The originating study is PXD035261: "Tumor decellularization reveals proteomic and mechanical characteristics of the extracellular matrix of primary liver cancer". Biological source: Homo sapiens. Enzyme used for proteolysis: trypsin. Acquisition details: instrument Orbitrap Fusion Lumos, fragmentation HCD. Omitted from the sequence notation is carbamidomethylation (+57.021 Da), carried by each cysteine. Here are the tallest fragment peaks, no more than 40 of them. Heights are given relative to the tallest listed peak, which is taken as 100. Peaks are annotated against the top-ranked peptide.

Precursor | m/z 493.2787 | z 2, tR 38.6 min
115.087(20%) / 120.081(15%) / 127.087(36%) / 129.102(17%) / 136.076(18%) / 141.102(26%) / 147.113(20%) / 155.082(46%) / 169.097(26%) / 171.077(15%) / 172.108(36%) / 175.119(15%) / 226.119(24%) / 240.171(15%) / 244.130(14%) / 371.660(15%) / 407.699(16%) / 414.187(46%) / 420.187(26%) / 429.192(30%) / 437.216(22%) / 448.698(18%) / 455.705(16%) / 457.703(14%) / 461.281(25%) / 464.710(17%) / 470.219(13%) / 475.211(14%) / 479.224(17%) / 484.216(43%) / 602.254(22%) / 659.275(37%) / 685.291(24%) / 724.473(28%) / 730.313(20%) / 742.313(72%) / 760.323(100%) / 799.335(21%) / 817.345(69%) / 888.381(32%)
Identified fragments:
147.113	y1 +K
724.473	y6
129.102	y1-H2O
461.281	precursor-CH4SO 2+
Rank 1: NM[+15.9949]HLLTLK
Assignment confidence: 30%
Measured neutral mass: 984.543 Da